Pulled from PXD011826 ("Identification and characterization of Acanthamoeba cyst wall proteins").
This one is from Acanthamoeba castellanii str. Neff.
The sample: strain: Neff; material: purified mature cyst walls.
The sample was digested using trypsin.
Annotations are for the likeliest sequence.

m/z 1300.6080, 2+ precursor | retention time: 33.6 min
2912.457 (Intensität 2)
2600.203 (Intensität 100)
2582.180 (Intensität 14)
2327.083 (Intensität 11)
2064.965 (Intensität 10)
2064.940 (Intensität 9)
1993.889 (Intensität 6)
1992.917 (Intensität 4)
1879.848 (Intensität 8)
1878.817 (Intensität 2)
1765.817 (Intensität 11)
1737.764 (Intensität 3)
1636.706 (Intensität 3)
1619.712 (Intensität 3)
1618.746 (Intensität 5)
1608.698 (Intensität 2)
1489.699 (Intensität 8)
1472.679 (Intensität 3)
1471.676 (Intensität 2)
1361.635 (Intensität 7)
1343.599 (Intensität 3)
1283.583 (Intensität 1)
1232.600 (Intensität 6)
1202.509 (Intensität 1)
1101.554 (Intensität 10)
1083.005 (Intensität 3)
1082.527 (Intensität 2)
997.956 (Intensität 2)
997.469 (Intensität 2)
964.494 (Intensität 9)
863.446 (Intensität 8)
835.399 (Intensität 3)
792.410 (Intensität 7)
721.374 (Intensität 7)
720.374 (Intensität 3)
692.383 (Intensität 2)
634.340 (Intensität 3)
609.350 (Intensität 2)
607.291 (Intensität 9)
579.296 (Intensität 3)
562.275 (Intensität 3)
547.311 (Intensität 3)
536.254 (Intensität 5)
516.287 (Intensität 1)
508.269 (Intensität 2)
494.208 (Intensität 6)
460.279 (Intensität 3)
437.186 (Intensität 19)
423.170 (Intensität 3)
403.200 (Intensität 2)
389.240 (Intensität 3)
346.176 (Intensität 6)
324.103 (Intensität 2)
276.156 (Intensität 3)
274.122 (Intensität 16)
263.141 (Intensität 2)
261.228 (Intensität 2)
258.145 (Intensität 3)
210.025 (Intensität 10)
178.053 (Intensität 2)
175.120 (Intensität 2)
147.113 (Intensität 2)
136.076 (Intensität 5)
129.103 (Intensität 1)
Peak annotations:
- y1, 147.113
- y2, 276.156
- y3, 389.240
- y4, 460.279
- y5, 547.311
- y6, 634.340
- y7, 721.374
- y8, 792.410
- y9, 863.446
- y10, 964.494
- y11, 1101.554
- y12, 1232.600
- y13, 1361.635
- y14, 1489.699
- y15, 1618.746
- y16, 1765.817
- y18^2, 997.469
- y19, 2064.965
- y20^2, 1082.527
- y21, 2327.083
- b2, 274.122
- b3, 437.186
- b4, 536.254
- b5, 607.291
- b6, 720.374
- b7, 835.399
- b13, 1636.706
- b14, 1737.764
- b16, 1879.848
- y1-H2O, 129.103
- y2-H2O, 258.145
- y14-H2O, 1471.676
- y14-NH3, 1472.679
- a5, 579.296
- a6, 692.383
- p, 2600.203
- int(YV), 263.141
- int(C[Carbamidomethyl]Y), 324.103
- int(C[Carbamidomethyl]YV), 423.170
- int(C[Carbamidomethyl]YVA), 494.208
- imm Y, 136.076
Proposed peptides:
- LC[Carbamidomethyl]YVALDFEQEMHTAASSSALEK	0.99
Modifications: carbamidomethylation on C2; Backbone bonds with an ion: 21 of 22; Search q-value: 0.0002